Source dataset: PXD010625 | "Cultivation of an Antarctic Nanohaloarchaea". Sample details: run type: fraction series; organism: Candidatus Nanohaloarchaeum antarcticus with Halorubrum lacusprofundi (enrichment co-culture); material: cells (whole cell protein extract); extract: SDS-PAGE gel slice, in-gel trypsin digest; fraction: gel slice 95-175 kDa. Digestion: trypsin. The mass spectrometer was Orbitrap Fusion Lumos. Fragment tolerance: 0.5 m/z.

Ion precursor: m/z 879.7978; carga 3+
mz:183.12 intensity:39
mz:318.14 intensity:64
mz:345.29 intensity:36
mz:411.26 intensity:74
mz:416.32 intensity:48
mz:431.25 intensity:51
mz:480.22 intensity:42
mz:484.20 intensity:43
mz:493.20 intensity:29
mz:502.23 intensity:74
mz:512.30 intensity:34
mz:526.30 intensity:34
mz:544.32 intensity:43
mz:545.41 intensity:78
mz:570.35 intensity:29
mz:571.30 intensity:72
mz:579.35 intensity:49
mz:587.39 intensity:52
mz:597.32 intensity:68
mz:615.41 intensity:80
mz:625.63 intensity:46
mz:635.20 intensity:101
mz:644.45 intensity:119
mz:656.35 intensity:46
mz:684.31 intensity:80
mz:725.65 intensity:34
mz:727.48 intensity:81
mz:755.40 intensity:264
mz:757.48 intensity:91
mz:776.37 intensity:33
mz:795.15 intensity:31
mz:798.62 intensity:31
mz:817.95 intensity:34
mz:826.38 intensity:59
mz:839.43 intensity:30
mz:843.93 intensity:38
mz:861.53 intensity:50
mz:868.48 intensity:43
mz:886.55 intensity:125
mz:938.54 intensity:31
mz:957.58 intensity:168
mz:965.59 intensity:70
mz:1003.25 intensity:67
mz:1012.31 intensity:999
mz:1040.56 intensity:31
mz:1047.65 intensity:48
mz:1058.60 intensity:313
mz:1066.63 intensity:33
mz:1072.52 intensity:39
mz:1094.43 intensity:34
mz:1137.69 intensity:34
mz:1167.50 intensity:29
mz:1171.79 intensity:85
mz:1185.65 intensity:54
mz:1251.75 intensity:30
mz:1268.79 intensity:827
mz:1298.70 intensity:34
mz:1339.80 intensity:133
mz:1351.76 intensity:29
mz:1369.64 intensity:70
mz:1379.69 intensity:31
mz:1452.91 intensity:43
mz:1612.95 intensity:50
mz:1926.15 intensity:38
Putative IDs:
1) TTDILAPPTDC(+57.02)LAPITAELVEAGLR	confident, 99%
Mods: carbamidomethylation on C11 | Matched intensity: 70% | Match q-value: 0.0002 | Neutral mass: 2636.372 Da | Residues whose order the peaks leave open: T1-D3, P8-D10, G23-R25
Assignments:
318.14	b3
345.29	y3
416.32	y4
431.25	b4
526.30	b5-H2O
544.32	b5
545.41	y5
587.39	a6
597.32	b6-H2O
615.41	b6
635.20	y12^2
644.45	y6
757.48	y7
886.55	y8
957.58	y9
1003.25	y19-H2O^2
1012.31	y19^2
1040.56	y10-H2O
1058.60	y10
1167.50	b11-H2O
1171.79	y11
1185.65	b11
1251.75	y12-NH3
1268.79	y12 or y24^2
1298.70	b12
1339.80	y13
1351.76	b13-H2O
1369.64	b13
1452.91	y14
1612.95	y15
1926.15	y18